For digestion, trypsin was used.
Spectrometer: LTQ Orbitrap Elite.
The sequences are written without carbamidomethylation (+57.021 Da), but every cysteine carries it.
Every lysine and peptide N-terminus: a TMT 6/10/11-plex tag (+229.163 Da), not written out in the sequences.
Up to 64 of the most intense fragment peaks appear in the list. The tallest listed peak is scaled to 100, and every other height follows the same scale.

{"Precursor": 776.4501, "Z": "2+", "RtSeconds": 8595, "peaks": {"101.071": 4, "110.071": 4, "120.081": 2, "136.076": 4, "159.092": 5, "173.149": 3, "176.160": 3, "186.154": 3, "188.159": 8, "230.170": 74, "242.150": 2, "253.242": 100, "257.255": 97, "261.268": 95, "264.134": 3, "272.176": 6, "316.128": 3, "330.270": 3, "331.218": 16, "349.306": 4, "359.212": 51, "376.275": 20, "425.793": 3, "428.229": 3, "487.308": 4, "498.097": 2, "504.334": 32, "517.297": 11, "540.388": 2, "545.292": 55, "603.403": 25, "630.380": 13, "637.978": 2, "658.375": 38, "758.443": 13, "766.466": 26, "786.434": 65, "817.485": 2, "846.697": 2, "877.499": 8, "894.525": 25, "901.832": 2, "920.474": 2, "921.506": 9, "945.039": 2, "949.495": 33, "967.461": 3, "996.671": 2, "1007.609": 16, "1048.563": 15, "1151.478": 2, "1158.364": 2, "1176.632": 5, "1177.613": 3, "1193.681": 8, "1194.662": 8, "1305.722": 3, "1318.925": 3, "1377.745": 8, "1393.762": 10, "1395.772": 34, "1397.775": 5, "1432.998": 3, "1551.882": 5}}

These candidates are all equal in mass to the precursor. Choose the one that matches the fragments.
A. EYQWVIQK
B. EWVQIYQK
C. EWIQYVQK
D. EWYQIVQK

Select C (EWIQYVQK).

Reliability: firm
Annotation: 230.170 (intact tag) | 786.434 (b4) | 545.292 (b2) | 359.212 (b1) | 658.375 (b3) | 949.495 (b5) | 504.334 (y2) | 766.466 (y4) | 603.403 (y3) | 894.525 (y5) | 376.275 (y1) | 1007.609 (y6) | 331.218 (a1) | 1048.563 (b6) | 630.380 (a3) | 758.443 (a4) | 517.297 (a2) | 921.506 (a5) | 877.499 (y5-NH3) | 1193.681 (y7) | 159.092 (Imm-W) | 1176.632 (b7) | 136.076 (Imm-Y) | 101.071 (Imm-Q) | 487.308 (y2-NH3) | 428.229 (internal WIQ) | 242.150 (internal IQ)